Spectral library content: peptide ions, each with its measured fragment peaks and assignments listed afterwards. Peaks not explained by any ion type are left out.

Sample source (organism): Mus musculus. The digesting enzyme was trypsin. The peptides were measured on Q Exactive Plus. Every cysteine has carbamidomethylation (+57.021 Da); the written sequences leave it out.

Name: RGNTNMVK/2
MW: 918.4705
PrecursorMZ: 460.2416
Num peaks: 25
72.081 999 immonium V
84.081 295 immonium K-NH3
87.056 62 immonium N
104.053 719 immonium M
129.102 386 y1-H2O
130.086 462 y1-NH3
147.113 659 y1
228.170 32 y2-H2O
246.181 190 y2
263.130 78 b5-H2O^2+
272.135 126 b5^2+
328.173 34 b3
337.655 44 b6^2+
377.222 31 y3
429.220 73 b4
451.238 35 precursor-H2O^2+
451.730 74 precursor-NH3^2+
515.267 27 a5
526.236 44 b5-NH3
543.262 931 b5
646.307 374 a6
657.276 45 b6-NH3
674.302 802 b6
745.375 350 a7
773.370 247 b7
Match probability: 0.99

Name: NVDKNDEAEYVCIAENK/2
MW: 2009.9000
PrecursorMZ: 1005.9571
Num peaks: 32
147.112 214 y1
186.124 688 a2
214.118 387 b2
244.129 747 y2-NH3
261.155 873 y2
274.121 100 CI internal
329.144 141 b3
345.159 94 CIA internal
372.186 291 y3-H2O
390.198 349 y3
444.212 86 y4-NH3
457.237 103 b4
461.236 999 y4
474.201 96 CIAE internal
554.251 87 b5-NH3
571.281 291 b5
574.317 274 y5
686.311 359 b6
717.313 75 y6-NH3
734.348 995 y6
815.362 92 b7
833.412 322 y7
899.398 76 y15^2+
996.488 561 y8
1015.424 229 b9
1125.526 277 y9
1178.491 131 b10
1277.569 283 b11
1325.596 333 y11
1440.623 337 y12
1537.660 96 y13-NH3
1554.660 566 y13
Match probability: 0.99

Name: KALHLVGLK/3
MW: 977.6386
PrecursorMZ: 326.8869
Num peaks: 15
72.081 280 immonium V
84.081 835 immonium K-NH3
86.097 999 immonium L/I
110.071 276 immonium H
129.102 340 y1-H2O
130.086 237 y1-NH3
147.112 329 y1
260.197 134 y2
317.218 91 y3
322.187 53 ALH internal
333.717 55 y6^2+
416.286 97 y4
433.254 101 b4-NH3
450.281 76 b4
529.373 60 y5
Match probability: 0.99